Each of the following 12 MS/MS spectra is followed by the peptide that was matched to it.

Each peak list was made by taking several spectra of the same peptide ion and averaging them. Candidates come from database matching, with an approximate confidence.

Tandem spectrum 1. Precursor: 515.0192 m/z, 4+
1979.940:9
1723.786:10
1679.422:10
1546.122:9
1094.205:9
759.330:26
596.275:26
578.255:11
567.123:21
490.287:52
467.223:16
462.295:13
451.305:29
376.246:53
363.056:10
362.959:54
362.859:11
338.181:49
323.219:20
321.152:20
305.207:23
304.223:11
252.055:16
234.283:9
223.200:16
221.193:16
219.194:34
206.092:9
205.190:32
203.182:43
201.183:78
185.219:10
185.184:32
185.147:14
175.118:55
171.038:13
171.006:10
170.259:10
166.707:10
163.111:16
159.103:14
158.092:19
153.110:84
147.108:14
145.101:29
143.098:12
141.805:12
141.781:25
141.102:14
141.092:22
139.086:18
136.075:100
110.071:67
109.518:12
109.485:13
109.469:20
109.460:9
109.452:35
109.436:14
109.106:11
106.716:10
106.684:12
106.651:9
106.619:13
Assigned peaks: 175.12 (y1) | 338.18 (y2) | 467.22 (y3) | 596.28 (y4) | 759.33 (y5) | 376.25 (b1) | 490.29 (b2) | 158.09 (y1-NH3) | 321.15 (y2-NH3) | 578.26 (y4-H2O) | 462.30 (a2) | 136.08 (imm(Y)) | 305.21 (intact tag)
Candidate: [iTRAQ8plex]-ANFNDK[iTRAQ8plex]YEEYR (0.99)
Modified residues: an iTRAQ 8-plex tag on the N-terminus and an iTRAQ 8-plex tag on K6
Matched intensity: 31%
Bond coverage: 7 of 10

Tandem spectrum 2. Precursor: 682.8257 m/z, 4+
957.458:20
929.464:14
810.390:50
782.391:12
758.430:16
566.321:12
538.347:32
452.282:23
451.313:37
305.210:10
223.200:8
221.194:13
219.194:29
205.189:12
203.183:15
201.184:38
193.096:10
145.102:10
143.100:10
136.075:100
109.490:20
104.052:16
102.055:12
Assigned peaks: 451.31 (y1) | 538.35 (y2) | 758.43 (y4) | 452.28 (b1) | 566.32 (b2) | 810.39 (b4) | 957.46 (b5) | 782.39 (a4) | 929.46 (a5) | 102.06 (imm(E)) | 104.05 (imm(M)) | 136.08 (imm(Y)) | 305.21 (intact tag)
Candidate: [iTRAQ8plex]-FNDEFMTQYDNNFGYSK[iTRAQ8plex] (0.90)
Modified residues: an iTRAQ 8-plex tag on the N-terminus and an iTRAQ 8-plex tag on K17
Matched intensity: 68%
Bond coverage: 7 of 16

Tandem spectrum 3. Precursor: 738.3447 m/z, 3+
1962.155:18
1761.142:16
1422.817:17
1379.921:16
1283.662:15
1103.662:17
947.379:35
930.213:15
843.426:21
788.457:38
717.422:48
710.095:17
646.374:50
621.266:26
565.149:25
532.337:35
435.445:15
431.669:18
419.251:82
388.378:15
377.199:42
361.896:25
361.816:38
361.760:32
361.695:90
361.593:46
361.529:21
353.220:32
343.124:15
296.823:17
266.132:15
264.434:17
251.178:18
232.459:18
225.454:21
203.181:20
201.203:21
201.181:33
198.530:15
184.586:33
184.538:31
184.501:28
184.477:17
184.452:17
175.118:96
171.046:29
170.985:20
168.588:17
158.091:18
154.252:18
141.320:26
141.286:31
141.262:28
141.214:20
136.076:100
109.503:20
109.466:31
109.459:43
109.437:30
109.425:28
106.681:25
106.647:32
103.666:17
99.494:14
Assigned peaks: 175.12 (y1) | 377.20 (y3) | 621.27 (y5) | 947.38 (y8) | 419.25 (b1) | 532.34 (b2) | 646.37 (b3) | 717.42 (b4) | 788.46 (b5) | 158.09 (y1-NH3) | 136.08 (imm(Y))
Candidate: [iTRAQ8plex]-NINAAYNSNPNDEDAMR (0.99)
Modified residues: an iTRAQ 8-plex tag on the N-terminus
Matched intensity: 31%
Bond coverage: 9 of 16

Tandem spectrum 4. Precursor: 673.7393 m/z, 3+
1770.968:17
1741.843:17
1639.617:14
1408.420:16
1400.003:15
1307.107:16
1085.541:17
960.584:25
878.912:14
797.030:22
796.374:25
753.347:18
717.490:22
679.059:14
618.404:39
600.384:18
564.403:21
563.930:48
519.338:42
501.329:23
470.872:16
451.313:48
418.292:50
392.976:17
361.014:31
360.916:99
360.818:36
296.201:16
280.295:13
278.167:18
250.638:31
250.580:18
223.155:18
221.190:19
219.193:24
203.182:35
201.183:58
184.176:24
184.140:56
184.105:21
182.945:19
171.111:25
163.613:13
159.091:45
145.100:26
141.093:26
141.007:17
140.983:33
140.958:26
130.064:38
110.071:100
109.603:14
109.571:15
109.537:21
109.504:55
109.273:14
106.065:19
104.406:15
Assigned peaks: 451.31 (y1) | 564.40 (y2) | 418.29 (b1) | 519.34 (b2) | 618.40 (b3) | 960.58 (b6) | 501.33 (b2-H2O) | 600.38 (b3-H2O) | 110.07 (imm(H)) | 159.09 (imm(W))
Candidate: [iTRAQ8plex]-LTVVWGMINHLK[iTRAQ8plex] (0.99)
Modified residues: an iTRAQ 8-plex tag on the N-terminus and an iTRAQ 8-plex tag on K12
Matched intensity: 26%
Bond coverage: 6 of 11

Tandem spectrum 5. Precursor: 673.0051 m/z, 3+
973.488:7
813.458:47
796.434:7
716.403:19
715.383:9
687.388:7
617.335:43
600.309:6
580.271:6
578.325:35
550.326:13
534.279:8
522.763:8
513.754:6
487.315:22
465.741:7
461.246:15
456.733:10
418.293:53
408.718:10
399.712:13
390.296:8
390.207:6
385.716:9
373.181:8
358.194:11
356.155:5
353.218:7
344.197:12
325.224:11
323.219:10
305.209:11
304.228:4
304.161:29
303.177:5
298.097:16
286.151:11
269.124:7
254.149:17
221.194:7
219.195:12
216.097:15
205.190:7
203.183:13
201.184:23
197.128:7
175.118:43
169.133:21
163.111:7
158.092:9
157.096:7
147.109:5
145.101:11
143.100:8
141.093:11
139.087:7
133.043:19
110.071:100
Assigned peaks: 175.12 (y1) | 303.18 (y2) | 390.21 (y3) | 461.25 (y4) | 617.34 (y6) | 716.40 (y7) | 813.46 (y8) | 973.49 (y9) | 418.29 (b1) | 578.33 (b2) | 715.38 (b3) | 358.19 (b3^2+) | 408.72 (b4^2+) | 465.74 (b5^2+) | 522.76 (b6^2+) | 158.09 (y1-NH3) | 286.15 (y2-NH3) | 373.18 (y3-NH3) | 600.31 (y6-NH3) | 796.43 (y8-NH3) | 399.71 (b4-H2O^2+) | 456.73 (b5-H2O^2+) | 513.75 (b6-H2O^2+) | 390.30 (a1) | 550.33 (a2) | 687.39 (a3) | 157.10 (int VG) | 169.13 (int PV-CO) | 197.13 (int PV) | 216.10 (int TN) | 254.15 (int PVG) | 298.10 (int C[Carbamidomethyl]H) | 353.22 (int PVGV) | 110.07 (imm(H)) | 133.04 (imm(C(cam))) | 305.21 (intact tag)
Candidate: [iTRAQ8plex]-IC[Carbamidomethyl]HTNNC[Carbamidomethyl]PVGVASQR (0.99)
Modified residues: an iTRAQ 8-plex tag on the N-terminus, carbamidomethylation on C2 and carbamidomethylation on C7
Matched intensity: 73%
Bond coverage: 13 of 14

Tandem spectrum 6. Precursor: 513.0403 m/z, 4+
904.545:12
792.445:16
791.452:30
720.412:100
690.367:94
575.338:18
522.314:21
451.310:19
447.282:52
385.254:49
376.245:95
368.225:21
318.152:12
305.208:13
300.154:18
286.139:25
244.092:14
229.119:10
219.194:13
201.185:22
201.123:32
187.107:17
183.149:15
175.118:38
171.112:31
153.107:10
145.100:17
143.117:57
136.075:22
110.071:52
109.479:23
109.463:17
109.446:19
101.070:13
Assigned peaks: 175.12 (y1) | 385.25 (y3) | 522.31 (y4) | 720.41 (y6) | 791.45 (y7) | 904.55 (y8) | 376.25 (b1) | 447.28 (b2) | 575.34 (b3) | 690.37 (b4) | 368.23 (y3-NH3) | 143.12 (int VA-CO) | 171.11 (int VA) | 201.12 (int DL-CO) | 229.12 (int DL) | 244.09 (int QD) | 286.14 (int DVA) | 300.15 (int ADL) | 101.07 (imm(Q)) | 110.07 (imm(H)) | 305.21 (intact tag) | 792.45 (y7 isotope)
Candidate: [iTRAQ8plex]-AAQDVAVADLAPTHPIR (0.99)
Modified residues: an iTRAQ 8-plex tag on the N-terminus
Matched intensity: 80%
Bond coverage: 10 of 16

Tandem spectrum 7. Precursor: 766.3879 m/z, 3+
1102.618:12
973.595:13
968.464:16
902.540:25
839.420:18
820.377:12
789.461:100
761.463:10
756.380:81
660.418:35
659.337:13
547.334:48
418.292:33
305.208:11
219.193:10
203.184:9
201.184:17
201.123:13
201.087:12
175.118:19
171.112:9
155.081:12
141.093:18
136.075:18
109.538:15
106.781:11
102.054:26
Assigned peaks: 175.12 (y1) | 820.38 (y7) | 418.29 (b1) | 547.33 (b2) | 660.42 (b3) | 789.46 (b4) | 902.54 (b5) | 973.60 (b6) | 1102.62 (b7) | 756.38 (y7-CH4SO) | 761.46 (a4) | 155.08 (int PG) | 171.11 (int GL) | 201.09 (int AE) | 102.05 (imm(E)) | 305.21 (intact tag)
Candidate: [iTRAQ8plex]-LELELAEVEM[Oxidation]PGLM[Oxidation]AC[Carbamidomethyl]R (0.99)
Modified residues: an iTRAQ 8-plex tag on the N-terminus, oxidation on M10, oxidation on M14 and carbamidomethylation on C16
Matched intensity: 74%
Bond coverage: 9 of 16

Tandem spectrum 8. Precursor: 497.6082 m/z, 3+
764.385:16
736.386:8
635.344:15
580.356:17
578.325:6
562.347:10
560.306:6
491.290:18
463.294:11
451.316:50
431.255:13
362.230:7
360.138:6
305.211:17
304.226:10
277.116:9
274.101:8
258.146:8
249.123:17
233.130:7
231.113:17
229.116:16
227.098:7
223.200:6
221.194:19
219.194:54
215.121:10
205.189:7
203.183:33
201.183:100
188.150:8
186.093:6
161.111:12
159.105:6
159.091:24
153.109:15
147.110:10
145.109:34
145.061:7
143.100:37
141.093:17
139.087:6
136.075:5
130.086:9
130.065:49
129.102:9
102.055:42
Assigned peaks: 451.32 (y1) | 580.36 (y2) | 491.29 (b1) | 578.33 (b2) | 635.34 (b3) | 764.39 (b4) | 562.35 (y2-H2O) | 560.31 (b2-H2O) | 463.29 (a1) | 736.39 (a4) | 274.10 (int SGE) | 102.06 (imm(E)) | 159.09 (imm(W)) | 305.21 (intact tag)
Candidate: [iTRAQ8plex]-WSGEFEK[iTRAQ8plex] (0.99)
Modified residues: an iTRAQ 8-plex tag on the N-terminus and an iTRAQ 8-plex tag on K7
Matched intensity: 30%
Bond coverage: 6 of 6

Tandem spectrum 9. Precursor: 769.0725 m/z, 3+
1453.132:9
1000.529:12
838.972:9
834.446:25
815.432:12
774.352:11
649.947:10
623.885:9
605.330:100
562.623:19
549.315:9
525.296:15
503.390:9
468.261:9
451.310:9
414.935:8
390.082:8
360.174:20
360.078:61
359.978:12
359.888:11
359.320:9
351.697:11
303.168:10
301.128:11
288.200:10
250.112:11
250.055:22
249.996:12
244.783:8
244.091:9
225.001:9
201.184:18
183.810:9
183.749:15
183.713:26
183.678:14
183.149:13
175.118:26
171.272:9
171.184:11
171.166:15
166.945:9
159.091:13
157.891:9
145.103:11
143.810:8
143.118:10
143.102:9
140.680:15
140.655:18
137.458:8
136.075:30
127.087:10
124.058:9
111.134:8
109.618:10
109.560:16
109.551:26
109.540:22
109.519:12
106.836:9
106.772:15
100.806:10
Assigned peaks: 175.12 (y1) | 288.20 (y2) | 549.32 (y4) | 834.45 (y6) | 605.33 (b2) | 815.43 (b4) | 1000.53 (b6) | 244.09 (int GAD) | 159.09 (imm(W))
Candidate: [iTRAQ8plex]-WNPLANVEGADVWNFLR (0.90)
Modified residues: an iTRAQ 8-plex tag on the N-terminus
Matched intensity: 23%
Bond coverage: 7 of 16

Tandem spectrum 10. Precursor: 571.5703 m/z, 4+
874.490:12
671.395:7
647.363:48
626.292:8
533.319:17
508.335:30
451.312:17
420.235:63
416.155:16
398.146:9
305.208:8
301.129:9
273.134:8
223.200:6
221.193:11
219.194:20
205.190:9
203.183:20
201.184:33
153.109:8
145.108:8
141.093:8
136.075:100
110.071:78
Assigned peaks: 451.31 (y1) | 508.34 (y2) | 671.40 (y3) | 420.24 (b1) | 533.32 (b2) | 647.36 (b3) | 874.49 (b5) | 273.13 (int HY-CO) | 301.13 (int HY) | 416.16 (int HYD) | 626.29 (int PLHYD) | 110.07 (imm(H)) | 136.08 (imm(Y)) | 305.21 (intact tag)
Candidate: [iTRAQ8plex]-DLNINPLHYDLYGK[iTRAQ8plex] (0.99)
Modified residues: an iTRAQ 8-plex tag on the N-terminus and an iTRAQ 8-plex tag on K14
Matched intensity: 76%
Bond coverage: 7 of 13

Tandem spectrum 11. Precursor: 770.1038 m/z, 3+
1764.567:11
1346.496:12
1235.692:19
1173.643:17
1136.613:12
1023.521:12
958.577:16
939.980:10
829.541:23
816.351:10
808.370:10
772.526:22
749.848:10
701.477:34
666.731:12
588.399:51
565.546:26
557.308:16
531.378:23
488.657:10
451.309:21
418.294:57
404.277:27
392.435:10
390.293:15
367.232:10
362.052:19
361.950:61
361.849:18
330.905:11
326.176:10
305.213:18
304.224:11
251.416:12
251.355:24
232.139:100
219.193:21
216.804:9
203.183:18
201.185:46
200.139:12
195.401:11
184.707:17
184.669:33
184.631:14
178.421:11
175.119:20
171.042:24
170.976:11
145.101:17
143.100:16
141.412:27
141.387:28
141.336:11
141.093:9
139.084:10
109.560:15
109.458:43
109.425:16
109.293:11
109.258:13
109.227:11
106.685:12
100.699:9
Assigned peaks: 451.31 (y1) | 418.29 (b1) | 531.38 (b2) | 588.40 (b3) | 701.48 (b4) | 772.53 (b5) | 829.54 (b6) | 958.58 (b7) | 390.29 (a1) | 305.21 (intact tag)
Candidate: [iTRAQ8plex]-LIGLAGETNIQGEEQK[iTRAQ8plex] (0.99)
Modified residues: an iTRAQ 8-plex tag on the N-terminus and an iTRAQ 8-plex tag on K16
Matched intensity: 22%
Bond coverage: 8 of 15

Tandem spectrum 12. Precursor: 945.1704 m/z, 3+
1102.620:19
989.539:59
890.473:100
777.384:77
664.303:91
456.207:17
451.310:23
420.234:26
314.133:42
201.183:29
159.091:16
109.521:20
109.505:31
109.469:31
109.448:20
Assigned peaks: 451.31 (y1) | 420.23 (b1) | 664.30 (b3) | 777.38 (b4) | 890.47 (b5) | 989.54 (b6) | 1102.62 (b7) | 314.13 (int PTD) | 456.21 (int PTDAA)
Candidate: [iTRAQ8plex]-DEDLLVLPTDAAIFEDSSFK[iTRAQ8plex] (0.90)
Modified residues: an iTRAQ 8-plex tag on the N-terminus and an iTRAQ 8-plex tag on K20
Matched intensity: 76%
Bond coverage: 7 of 19

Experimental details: Sample source (organism): Arabidopsis thaliana. The peptide ions were fragmented by HCD.